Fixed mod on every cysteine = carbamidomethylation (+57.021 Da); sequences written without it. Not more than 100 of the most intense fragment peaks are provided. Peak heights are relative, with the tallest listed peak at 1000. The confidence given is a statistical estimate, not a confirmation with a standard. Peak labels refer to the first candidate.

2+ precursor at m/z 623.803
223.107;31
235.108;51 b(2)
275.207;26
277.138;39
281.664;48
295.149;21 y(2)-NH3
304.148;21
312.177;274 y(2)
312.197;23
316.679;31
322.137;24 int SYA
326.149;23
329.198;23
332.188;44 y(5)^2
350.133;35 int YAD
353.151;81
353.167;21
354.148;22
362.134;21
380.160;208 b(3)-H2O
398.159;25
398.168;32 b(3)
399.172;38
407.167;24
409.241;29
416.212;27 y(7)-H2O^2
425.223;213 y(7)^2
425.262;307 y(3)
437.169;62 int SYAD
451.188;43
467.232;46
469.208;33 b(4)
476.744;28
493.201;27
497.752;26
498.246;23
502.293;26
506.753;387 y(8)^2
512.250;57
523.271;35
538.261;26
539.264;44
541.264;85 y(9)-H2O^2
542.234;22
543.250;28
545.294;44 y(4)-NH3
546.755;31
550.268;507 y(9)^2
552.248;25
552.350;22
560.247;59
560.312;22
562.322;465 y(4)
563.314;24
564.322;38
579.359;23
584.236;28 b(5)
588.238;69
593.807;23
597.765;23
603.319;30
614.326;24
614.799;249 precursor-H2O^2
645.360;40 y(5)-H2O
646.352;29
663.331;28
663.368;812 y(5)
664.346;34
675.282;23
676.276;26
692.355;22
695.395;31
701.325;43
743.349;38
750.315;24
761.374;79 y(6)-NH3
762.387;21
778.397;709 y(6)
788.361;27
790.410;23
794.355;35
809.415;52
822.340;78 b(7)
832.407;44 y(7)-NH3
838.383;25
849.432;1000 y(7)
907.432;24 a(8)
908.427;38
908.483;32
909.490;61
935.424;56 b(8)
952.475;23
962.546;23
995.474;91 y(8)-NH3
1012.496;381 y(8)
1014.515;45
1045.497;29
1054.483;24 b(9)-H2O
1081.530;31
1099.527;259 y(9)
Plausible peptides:
1) FSYADTHLHR, probability 99%
Modifications: none
Chemical formula: C56H79N17O16
Theoretical neutral mass: 1245.5891 Da
Peptide ends: one end was not made by the enzyme
Order taken from the database: H9-R10

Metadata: Sample from Adineta vaga. Recorded for this sample: material: whole animal soluble protein extract. Proteins were digested with trypsin. The mass spectrometer used for acquisition was timsTOF Pro.